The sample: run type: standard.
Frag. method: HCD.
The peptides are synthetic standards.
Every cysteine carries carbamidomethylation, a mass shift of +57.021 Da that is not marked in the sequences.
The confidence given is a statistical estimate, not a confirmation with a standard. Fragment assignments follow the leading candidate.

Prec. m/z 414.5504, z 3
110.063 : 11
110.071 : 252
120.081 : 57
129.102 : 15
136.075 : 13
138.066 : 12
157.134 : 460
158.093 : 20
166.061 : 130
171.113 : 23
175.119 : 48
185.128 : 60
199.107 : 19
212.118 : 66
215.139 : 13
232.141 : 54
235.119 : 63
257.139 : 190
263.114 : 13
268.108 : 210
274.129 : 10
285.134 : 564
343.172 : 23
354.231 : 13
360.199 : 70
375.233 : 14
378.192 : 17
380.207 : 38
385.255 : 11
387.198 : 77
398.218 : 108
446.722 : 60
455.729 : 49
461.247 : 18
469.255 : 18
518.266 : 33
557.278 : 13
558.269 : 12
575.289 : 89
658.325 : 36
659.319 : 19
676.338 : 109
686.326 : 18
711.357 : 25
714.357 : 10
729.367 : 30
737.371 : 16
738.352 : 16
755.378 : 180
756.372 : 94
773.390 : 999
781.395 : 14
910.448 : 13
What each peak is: 773.390: y8, 285.134: int FH, 157.134: a2, 110.071: immonium H, 257.139: int FH-CO, 755.378: y8-H2O, 676.338: y7, 398.218: int LFH, 575.289: y6, 387.198: y8^2, 360.199: y3, 235.119: int HP, 185.128: b2, 446.722: y9-H2O^2, 120.081: immonium F, 232.141: y2, 455.729: y9^2, 175.119: y1, 658.325: y7-H2O, 518.266: y5, 171.113: int PT-CO, 343.172: y3-NH3, 158.093: y1-NH3, 199.107: int PT, 469.255: b4, 461.247: y4, 378.192: y8-H2O^2, 781.395: b8, 557.278: y6-H2O, 910.448: y9
Best hit: ALFHPTGGTQGR (firm)
Theoretical neutral mass: 1240.6313 Da
Intensity explained: 82%
Backbone bonds with an ion: 10 of 11